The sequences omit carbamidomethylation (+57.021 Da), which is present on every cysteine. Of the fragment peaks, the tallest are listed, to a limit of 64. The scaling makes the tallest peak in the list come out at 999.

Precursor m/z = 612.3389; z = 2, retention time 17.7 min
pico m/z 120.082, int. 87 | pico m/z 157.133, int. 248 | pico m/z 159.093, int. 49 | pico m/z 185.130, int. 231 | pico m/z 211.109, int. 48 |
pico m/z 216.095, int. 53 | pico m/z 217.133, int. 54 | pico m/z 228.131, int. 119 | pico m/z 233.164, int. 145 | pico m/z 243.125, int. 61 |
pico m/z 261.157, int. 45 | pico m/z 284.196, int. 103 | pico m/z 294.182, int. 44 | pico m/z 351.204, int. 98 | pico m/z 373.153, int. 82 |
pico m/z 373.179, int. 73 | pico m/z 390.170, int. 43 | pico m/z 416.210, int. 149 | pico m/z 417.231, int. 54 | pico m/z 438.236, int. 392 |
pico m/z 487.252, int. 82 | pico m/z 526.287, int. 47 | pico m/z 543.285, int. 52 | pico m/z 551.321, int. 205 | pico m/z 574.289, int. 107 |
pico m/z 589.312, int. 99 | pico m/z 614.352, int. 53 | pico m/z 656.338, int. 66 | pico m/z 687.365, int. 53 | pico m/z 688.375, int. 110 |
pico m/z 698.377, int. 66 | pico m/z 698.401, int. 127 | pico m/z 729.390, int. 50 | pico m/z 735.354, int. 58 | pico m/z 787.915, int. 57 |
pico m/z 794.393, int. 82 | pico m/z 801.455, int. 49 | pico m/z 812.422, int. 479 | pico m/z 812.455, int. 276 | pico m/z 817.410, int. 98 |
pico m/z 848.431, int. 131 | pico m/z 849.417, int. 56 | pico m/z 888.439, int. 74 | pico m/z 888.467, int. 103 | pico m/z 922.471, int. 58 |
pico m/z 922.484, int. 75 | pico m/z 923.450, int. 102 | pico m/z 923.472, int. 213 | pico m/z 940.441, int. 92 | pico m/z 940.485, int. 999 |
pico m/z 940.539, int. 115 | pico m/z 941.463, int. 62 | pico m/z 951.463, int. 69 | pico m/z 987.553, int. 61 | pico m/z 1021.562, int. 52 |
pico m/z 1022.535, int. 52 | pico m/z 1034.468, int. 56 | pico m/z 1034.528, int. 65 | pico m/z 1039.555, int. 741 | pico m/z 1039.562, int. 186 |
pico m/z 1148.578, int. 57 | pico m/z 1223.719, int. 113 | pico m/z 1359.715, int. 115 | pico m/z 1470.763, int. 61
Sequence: ALVQNFLSGFK
Chance of being right: 90%
Alternatives: none in contention
Mods: none
Elemental formula: C58H90N14O15
Calculated monoisotopic mass: 1222.6710 Da
Error: -6.3 ppm
Intensity explained: 54%
Bonds covered: 8 of 10
Source protein: ATP synthase subunit alpha (A0A0K0E463)
Protein positions: 525-535
Neutral mass: 1222.663 Da
Order taken from the database: A1-L2, F10-K11
Peak labels: 940.485 y8 | 1039.555 y9 | 812.422 y7 | 438.236 y4 | 157.133 a2 | 185.130 b2 | 923.472 y8-NH3 | 551.321 y5 | 233.164 int FL-CO | 284.196 b3 | 351.204 y3 | 120.082 Imm-F | 922.484 y8-H2O | 656.338 b6-NH3 | 698.377 y6 | 1022.535 y9-NH3 | 1021.562 y9-H2O | 261.157 int FL | 294.182 y2

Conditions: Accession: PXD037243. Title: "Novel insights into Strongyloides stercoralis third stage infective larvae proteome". This one is from Strongyloides stercoralis. Experimental condition: material: infective third-stage larvae (iL3); time: 3 days agar plate culture; extract: RapiGest SF in TEAB lysate, tryptic digest. The digest was prepared with trypsin. Mass spectrometer used: TripleTOF 5600.